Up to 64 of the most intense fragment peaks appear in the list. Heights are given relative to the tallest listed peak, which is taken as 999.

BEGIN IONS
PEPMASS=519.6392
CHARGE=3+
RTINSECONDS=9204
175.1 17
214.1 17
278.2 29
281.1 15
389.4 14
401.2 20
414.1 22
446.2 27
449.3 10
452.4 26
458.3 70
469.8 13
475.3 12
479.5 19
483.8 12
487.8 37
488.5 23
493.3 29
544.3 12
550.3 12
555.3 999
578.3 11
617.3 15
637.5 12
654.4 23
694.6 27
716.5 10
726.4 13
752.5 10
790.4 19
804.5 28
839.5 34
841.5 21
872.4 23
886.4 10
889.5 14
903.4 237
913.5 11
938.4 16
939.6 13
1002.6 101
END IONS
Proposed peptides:
1. LYHLYNVVPGILR	confident, 99%
PTMs: none
Formula: C75H117N19O17
Calculated monoisotopic mass: 1555.8875 Da
Matched intensity: 74%
Backbone bonds with an ion: 5 of 12
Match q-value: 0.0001
Observed mass: 1555.896 Da
Residues whose order the peaks leave open: L1-H3, L4-N6, G10-R13
Peaks accounted for: [(555.3, "y5"), (903.4, "b7"), (1002.6, "b8"), (458.3, "y4"), (278.2, "y5^2"), (804.5, "b6"), (452.4, "b7^2"), (654.4, "y6"), (414.1, "b3")]

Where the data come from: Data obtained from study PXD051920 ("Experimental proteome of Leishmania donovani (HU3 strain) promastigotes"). Organism: Leishmania donovani. Sample details: strain: HU3; material: promastigote cells; time: mid-logarithmic growth phase; medium: RPMI with 10% fetal bovine serum and hemin. Protease for the digest: trypsin. What were the spectra measured on? LTQ Orbitrap Velos. MS2 resolution: low (0.5 m/z tolerance).